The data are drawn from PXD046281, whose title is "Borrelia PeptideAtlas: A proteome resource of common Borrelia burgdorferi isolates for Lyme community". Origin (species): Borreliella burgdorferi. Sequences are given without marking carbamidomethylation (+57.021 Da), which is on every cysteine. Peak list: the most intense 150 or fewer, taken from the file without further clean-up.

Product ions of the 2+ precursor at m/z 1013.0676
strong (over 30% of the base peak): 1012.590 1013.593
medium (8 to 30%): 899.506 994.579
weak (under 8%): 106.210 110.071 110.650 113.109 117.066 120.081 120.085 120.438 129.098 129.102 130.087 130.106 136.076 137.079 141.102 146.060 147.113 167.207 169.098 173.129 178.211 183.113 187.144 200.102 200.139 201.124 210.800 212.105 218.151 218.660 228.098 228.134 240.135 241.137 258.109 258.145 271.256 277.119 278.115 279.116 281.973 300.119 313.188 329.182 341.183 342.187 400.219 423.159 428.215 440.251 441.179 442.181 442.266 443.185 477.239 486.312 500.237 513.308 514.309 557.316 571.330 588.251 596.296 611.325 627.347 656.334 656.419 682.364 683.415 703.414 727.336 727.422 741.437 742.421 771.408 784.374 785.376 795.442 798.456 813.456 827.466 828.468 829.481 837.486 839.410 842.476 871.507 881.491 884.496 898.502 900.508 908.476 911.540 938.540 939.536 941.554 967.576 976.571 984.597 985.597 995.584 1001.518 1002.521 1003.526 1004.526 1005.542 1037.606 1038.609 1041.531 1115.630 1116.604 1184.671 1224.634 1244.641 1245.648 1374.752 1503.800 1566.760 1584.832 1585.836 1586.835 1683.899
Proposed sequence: none found